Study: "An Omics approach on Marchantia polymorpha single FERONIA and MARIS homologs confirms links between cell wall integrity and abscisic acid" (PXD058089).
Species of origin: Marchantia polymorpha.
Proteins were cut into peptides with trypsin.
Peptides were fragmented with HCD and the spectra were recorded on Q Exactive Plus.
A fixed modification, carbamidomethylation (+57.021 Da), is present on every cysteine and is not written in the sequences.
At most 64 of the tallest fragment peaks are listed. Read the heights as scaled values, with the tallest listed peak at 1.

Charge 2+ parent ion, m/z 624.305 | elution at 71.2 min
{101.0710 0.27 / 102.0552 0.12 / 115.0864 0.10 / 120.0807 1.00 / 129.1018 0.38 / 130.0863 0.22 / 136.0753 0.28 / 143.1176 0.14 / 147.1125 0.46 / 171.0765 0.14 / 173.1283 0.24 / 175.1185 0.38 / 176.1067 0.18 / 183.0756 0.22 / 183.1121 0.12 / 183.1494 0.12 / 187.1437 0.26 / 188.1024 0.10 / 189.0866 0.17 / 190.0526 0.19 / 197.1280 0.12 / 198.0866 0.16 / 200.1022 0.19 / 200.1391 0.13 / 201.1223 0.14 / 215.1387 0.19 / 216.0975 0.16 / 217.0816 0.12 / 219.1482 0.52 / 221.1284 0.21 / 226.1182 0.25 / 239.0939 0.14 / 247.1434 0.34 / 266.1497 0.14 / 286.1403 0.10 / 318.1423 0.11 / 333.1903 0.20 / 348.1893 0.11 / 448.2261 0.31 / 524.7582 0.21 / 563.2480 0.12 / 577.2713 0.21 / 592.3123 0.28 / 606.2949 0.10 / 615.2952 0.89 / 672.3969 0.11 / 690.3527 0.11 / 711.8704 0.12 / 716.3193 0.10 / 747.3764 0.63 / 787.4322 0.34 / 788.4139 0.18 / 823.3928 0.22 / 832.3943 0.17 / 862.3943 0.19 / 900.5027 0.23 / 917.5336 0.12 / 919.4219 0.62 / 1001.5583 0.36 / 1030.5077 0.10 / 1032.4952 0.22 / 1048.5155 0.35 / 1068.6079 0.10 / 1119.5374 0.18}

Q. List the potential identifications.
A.
  QSLGDGLESWR - 0.99

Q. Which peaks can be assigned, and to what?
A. 615.2952 precursor-H2O 2+ | 747.3764 y6 | 919.4219 y8 | 175.1185 y1 | 448.2261 y3 | 101.0710 a1 | 1032.4952 y9 | 577.2713 y4 | 862.3943 y7 | 1119.5374 y10 | 216.0975 b2 | 198.0866 b2-H2O | 102.0552 E immonium | 690.3527 y5 | 286.1403 int(LGD) | 188.1024 a2

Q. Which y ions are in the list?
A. y1, y3, y4, y5, y6, y7, y8, y9 and y10.

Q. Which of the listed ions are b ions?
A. b2.

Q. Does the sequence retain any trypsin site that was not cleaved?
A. Zero.

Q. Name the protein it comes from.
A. Uncharacterized protein (Mp_1g18110, A0AAF6ARF9), residues 408 to 418; it is shared, with other genes numbering 1.